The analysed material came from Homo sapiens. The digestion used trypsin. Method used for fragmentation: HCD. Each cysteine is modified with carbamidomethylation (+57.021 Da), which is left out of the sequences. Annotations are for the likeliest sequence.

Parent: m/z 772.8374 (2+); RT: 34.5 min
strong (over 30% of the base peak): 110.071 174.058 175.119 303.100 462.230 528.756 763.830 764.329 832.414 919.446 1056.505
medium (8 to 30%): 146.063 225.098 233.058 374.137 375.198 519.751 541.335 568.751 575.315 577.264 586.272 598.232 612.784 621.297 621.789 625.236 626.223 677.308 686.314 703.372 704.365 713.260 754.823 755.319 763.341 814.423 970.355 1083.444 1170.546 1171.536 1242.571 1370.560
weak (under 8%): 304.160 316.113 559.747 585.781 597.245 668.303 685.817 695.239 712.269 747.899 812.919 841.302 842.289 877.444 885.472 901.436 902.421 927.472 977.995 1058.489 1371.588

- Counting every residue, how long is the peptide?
  It contains 13 residues.

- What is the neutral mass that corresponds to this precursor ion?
  With 1.00728 as the proton mass, (m/z − 1.00728) × 2 = 1543.660 Da.

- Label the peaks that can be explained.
  110.071,imm. H
175.119,y1
225.098,int. HS
304.160,y2
375.198,y3
462.230,y4
519.751,y9-H2O^2
528.756,y9^2
575.315,y5
577.264,y10-NH3^2
585.781,y10^2
612.784,y11-NH3^2
621.297,y11^2
677.308,y12-NH3^2
685.817,y12^2
703.372,y6
713.260,b6
763.830,precursor-H2O^2
764.329,precursor-NH3^2
832.414,y7
901.436,y8-H2O
902.421,y8-NH3
919.446,y8
1056.505,y9
1083.444,b9
1170.546,y10
1370.560,b12

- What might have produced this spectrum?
    [+43.0058]-MEANHSEQLSAER (confidence 0.99)

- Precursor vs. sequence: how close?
  Expected m/z 772.8415; deviation -5.4 ppm.